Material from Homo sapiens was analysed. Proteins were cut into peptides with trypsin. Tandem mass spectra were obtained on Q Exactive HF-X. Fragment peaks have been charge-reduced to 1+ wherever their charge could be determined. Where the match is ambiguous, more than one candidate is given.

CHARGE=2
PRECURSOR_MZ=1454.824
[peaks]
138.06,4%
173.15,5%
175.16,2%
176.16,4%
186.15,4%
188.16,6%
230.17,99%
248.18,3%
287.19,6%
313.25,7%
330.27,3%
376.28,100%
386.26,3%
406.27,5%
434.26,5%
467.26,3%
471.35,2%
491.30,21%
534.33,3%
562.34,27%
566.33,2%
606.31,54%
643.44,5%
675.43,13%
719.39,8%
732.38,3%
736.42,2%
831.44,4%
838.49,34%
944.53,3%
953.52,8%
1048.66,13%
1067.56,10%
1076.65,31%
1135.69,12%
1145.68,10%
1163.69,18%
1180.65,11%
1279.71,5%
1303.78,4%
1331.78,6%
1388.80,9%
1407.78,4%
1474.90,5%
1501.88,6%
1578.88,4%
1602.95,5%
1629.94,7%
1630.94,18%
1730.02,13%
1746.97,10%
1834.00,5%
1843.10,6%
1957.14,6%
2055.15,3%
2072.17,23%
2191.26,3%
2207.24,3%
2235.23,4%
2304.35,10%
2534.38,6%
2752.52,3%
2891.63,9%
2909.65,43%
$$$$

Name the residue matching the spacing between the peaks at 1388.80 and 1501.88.
Spacing 113.08 -> leucine or isoleucine (L/I), residue mass 113.08.

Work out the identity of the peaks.
230.17 = tag ion, 287.19 = b1, 376.28 = y1, 406.27 = a2, 434.26 = b2, 467.26 = internal PAGLQ, 471.35 = internal LK[TMT6plex], 491.30 = y2, 562.34 = y3, 566.33 = internal PAGLQV, 606.31 = b4, 675.43 = y4, 719.39 = b5, 838.49 = y5, 953.52 = y6, 1048.66 = a6, 1067.56 = y7, 1076.65 = b6, 1135.69 = a7, 1145.68 = b7-18, 1163.69 = b7, 1180.65 = y8, 1279.71 = y9, 1303.78 = a9, 1331.78 = b9, 1388.80 = b10, 1407.78 = y10, 1501.88 = b11, 1629.94 = b12

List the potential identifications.
[TMT6plex]-GFGDLK[TMT6plex]SPAGLQVLNDYLADK[TMT6plex]
ID confidence: 99%